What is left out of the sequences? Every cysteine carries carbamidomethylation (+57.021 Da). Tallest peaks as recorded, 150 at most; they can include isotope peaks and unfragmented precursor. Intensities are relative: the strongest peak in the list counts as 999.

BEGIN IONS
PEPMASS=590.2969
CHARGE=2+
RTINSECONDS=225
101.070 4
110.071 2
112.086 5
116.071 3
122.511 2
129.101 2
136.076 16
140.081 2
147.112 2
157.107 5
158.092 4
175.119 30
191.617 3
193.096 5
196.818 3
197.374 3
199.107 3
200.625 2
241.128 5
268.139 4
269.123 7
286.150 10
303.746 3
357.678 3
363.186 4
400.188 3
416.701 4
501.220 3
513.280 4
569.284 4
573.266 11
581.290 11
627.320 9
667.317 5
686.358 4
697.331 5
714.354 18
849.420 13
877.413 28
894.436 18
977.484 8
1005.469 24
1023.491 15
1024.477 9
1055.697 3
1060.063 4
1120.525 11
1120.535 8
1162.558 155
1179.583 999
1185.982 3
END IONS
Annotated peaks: y1 +R 175.119, y5 667.317, y7 +NL 894.436, y8 +E 1023.491, b2 +RE 286.150, b3 +N 400.188, b4 +L 513.280, b5 +N 627.320, b6 +S 714.354, b6++ 357.678, b7 +Y 877.413, b8 +Q 1005.469, y1-H2O 157.107, y1-NH3 158.092, b2-H2O 268.139, b2-NH3 269.123, b6-NH3 697.331, a6 686.358, a7 849.420, precursor-H2O++ 581.290, precursor 1179.583, immonium Q 101.070, immonium R-NH3 112.086, immonium Y 136.076
Candidate: RENLNSYQR
Match confidence: probable
Competing matches: -
Formula: C48H78N18O17; Theoretical neutral mass: 1178.5792 Da; Cleavages seen: 8 of 8; Observed mass: 1178.579 Da; Order not shown by the fragments: none

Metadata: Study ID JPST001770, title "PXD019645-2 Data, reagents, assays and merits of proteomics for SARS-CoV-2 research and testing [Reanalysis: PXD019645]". Proteins were digested with trypsin. Which instrument? Orbitrap Fusion Lumos.